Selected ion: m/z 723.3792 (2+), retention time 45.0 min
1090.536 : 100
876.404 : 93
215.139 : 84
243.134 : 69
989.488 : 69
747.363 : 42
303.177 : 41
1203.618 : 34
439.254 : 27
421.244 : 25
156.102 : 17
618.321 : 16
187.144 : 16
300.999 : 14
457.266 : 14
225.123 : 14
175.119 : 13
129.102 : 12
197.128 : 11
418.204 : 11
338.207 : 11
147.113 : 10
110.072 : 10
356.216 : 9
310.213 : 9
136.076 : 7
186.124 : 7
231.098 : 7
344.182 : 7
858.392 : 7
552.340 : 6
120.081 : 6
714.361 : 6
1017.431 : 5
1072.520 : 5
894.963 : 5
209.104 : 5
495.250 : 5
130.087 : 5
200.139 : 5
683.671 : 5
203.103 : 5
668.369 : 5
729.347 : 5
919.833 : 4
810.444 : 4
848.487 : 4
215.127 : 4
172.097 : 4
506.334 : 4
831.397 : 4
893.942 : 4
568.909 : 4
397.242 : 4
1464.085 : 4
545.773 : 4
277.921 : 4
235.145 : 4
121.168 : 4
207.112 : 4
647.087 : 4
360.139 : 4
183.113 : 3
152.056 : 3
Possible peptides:
- ELLTLEEK(lac)DQR (prob. 90%)
Mods: lactylation on K8; Chemical formula: C61H104N16O24; Precursor mass error: +2.0 ppm; Matched intensity: 72%; Bond coverage: 9 of 10; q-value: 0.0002; From protein: Small ribosomal subunit protein uS4 (LOC113209073, A0A6J1SLM3)
Fragment matches:
1090.536 : 100 <y(8)>
876.404 : 93 <y(6)>
215.139 : 84 <a(2)>
243.134 : 69 <b(2)>
989.488 : 69 <y(7)>
747.363 : 42 <y(5)>
303.177 : 41 <y(2)>
1203.618 : 34 <y(9)>
439.254 : 27 <b(4)-H2O>
421.244 : 25 <n/a>
156.102 : 17 <n/a>
618.321 : 16 <y(4)>
187.144 : 16 <n/a>
300.999 : 14 <n/a>
457.266 : 14 <b(4)>
225.123 : 14 <b(2)-H2O>
175.119 : 13 <y(1)>
129.102 : 12 <n/a>
197.128 : 11 <n/a>
418.204 : 11 <y(3)>
338.207 : 11 <b(3)-H2O>
147.113 : 10 <n/a>
110.072 : 10 <n/a>
356.216 : 9 <b(3)>
310.213 : 9 <n/a>
136.076 : 7 <n/a>
186.124 : 7 <n/a>
231.098 : 7 <n/a>
344.182 : 7 <int TLE>
858.392 : 7 <y(6)-H2O>
552.340 : 6 <b(5)-H2O>
120.081 : 6 <n/a>
714.361 : 6 <n/a>
1017.431 : 5 <n/a>
1072.520 : 5 <y(8)-H2O>
894.963 : 5 <n/a>
209.104 : 5 <n/a>
495.250 : 5 <y(7)^2+>
130.087 : 5 <n/a>
200.139 : 5 <n/a>
683.671 : 5 <n/a>
203.103 : 5 <n/a>
668.369 : 5 <n/a>
729.347 : 5 <y(5)-H2O>
919.833 : 4 <n/a>
810.444 : 4 <n/a>
848.487 : 4 <n/a>
215.127 : 4 <n/a>
172.097 : 4 <n/a>
506.334 : 4 <n/a>
831.397 : 4 <n/a>
893.942 : 4 <n/a>
568.909 : 4 <n/a>
397.242 : 4 <n/a>
1464.085 : 4 <n/a>
545.773 : 4 <y(8)^2+>
277.921 : 4 <n/a>
235.145 : 4 <n/a>
121.168 : 4 <n/a>
207.112 : 4 <n/a>
647.087 : 4 <n/a>
360.139 : 4 <n/a>
183.113 : 3 <n/a>
152.056 : 3 <n/a>

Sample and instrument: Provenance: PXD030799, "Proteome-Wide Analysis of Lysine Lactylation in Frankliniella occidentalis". The sample is from Frankliniella sp. BIOUG14947-G11. Experimental condition: material: whole insect; extract: anti-lactyllysine immunoaffinity enrichment. The digesting enzyme was trypsin. Instrument and fragmentation method: Q Exactive HF, HCD.